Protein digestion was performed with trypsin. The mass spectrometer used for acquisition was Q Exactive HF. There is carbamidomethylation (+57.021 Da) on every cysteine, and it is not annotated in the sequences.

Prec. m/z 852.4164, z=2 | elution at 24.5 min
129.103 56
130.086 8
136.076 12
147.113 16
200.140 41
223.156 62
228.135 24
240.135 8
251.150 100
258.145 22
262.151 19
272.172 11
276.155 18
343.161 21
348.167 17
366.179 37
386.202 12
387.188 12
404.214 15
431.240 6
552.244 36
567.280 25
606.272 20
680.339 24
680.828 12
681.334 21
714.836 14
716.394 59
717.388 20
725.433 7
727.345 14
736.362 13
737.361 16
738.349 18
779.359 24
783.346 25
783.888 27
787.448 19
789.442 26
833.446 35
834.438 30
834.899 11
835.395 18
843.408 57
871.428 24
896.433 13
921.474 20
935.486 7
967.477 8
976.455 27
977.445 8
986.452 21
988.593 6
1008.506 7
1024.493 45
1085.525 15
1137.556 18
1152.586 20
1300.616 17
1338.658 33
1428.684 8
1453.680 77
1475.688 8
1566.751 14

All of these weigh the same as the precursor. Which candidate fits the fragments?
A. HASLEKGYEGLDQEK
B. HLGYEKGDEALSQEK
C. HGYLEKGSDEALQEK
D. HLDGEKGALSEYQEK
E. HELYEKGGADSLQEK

It's D: HLDGEKGALSEYQEK. The number of matched b and y ions is 9 for A, 13 for B, 11 for C, 26 for D and 9 for E.

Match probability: 0.99
Matched peaks: 251.15 = b2; 1453.68 = y13; 223.16 = a2; 843.41 = parent-H2O(2+); 129.10 = y1-H2O; 1024.49 = y9; 366.18 = b3; 552.24 = b5; 1338.66 = y12; 783.89 = y14(2+); 567.28 = y4; 783.35 = y6; 779.36 = b14(2+); 680.34 = b6; 258.15 = y2-H2O; 1152.59 = y10; 921.47 = b9; 276.16 = y2; 1137.56 = b11; 348.17 = b3-H2O; 1300.62 = b12; 147.11 = y1; 737.36 = b7; 404.21 = y3; 727.35 = y13(2+); 714.84 = b13(2+); 1566.75 = y14; 896.43 = y7; 136.08 = imm. Y; 387.19 = y3-NH3; 386.20 = y3-H2O; 967.48 = y8; 1428.68 = b13; 130.09 = y1-NH3; 1008.51 = b10
Probably mixed in: NIDFQVDHKSENEK, 2+, precursor 851.90. Ions: 228.14 = b2; 343.16 = b3; 606.27 = y5; 871.43 = y7; 986.45 = y8; 1085.53 = y9